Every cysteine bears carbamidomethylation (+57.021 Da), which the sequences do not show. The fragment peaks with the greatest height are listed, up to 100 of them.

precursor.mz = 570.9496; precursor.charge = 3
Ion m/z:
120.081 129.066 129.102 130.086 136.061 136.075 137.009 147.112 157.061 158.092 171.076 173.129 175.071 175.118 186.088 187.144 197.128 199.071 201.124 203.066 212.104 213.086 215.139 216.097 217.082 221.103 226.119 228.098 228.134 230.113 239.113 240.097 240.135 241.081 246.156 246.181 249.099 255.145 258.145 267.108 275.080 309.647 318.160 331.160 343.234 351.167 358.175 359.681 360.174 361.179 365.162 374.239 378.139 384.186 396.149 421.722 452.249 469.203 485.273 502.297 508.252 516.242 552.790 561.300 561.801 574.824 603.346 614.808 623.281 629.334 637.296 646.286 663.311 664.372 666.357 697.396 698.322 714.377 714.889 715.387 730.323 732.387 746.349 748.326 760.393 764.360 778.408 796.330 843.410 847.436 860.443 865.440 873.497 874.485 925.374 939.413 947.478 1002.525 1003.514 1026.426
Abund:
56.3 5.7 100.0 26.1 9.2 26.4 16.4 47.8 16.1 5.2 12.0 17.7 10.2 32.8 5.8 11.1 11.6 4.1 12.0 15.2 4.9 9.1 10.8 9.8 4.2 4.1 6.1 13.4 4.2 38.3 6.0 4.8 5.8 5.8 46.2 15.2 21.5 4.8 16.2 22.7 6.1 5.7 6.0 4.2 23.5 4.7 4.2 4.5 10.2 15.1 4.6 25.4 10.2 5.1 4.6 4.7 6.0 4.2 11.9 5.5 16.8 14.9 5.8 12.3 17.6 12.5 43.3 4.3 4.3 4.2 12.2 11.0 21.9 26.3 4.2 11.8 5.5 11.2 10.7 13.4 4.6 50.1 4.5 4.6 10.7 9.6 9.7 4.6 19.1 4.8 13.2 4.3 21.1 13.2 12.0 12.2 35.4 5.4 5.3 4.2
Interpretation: SDKANFTSQETQGAVK (prob. 99%)
PTMs: none; Chemical formula: C71H115N21O28; Error: +2.9 ppm; Intensity explained: 41%; Neutral mass: 1709.827 Da; Order not shown by the fragments: S1-D2, A4-N5, G13-A14
Fragment assignments: 120.081 (F immonium); 129.102 (y1-H2O); 130.086 (y1-NH3); 147.112 (y1); 175.071 (a2); 203.066 (b2); 228.134 (int GAV); 246.181 (y2); 331.160 (b3); 374.239 (y4); 384.186 (b4-H2O); 421.722 (y8-H2O++); 485.273 (y5-NH3); 502.297 (y5); 516.242 (b5); 603.346 (y6); 646.286 (b6-NH3); 663.311 (b6); 714.377 (y7-H2O); 732.387 (y7); 746.349 (b7-H2O); 764.360 (b7); 843.410 (y8-NH3); 860.443 (y8); 947.478 (y9)

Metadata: Species listed for the study: Macaca mulatta and Rattus norvegicus. Sample details: material: dorsolateral prefrontal cortex; time: 28.6 years of age; age group: aged; extract: heat-stable fraction, total lysate (unenriched). The proteins were cleaved with trypsin. Instrument for these spectra: Q Exactive.